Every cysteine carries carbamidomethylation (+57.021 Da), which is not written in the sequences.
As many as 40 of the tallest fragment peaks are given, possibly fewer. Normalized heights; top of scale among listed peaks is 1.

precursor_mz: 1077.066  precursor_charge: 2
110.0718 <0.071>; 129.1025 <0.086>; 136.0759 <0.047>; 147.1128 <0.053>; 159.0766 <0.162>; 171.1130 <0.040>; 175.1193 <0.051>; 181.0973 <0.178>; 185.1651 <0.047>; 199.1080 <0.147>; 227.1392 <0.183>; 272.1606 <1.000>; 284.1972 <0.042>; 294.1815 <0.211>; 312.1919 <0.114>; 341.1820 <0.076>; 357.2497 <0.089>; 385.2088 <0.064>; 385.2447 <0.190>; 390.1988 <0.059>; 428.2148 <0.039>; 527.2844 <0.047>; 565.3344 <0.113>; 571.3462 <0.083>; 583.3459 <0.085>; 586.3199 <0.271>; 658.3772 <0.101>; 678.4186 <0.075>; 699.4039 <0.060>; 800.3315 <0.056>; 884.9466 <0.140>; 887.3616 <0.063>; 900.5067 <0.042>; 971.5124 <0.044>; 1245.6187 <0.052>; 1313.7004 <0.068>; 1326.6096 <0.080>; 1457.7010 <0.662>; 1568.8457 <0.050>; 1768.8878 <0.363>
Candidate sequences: {"SALLPTIPDTEDEISPDKVI": "probable"}
Modifications: none
Chemical formula: C95H157N21O35
From protein: Protein cereblon (CRBN, Q96SW2)
Position in protein: 420-439
Observed mass: 2152.117 Da
Order not shown by the fragments: S1-A2, P5-T6, P8-D9, T10-D12, E13-I14, P16-I20
Explained peaks: 571.3462 y5, 658.3772 y6, 900.5067 y8, 1245.6187 y11, 1457.7010 y13, 1768.8878 y16, 884.9466 y16²⁺, 159.0766 b2, 272.1606 b3, 385.2447 b4, 583.3459 b6, 565.3344 b6-H2O, 678.4186 b7-H2O, 357.2497 a4, 171.1130 internal-PT-CO, 181.0973 internal-PT-H2O, 199.1080 internal-PT, 294.1815 internal-LPT-H2O, 312.1919 internal-LPT, 341.1820 internal-PDK, 428.2148 internal-SPDK

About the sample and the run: The analysed material came from Homo sapiens. Fragmented using HCD.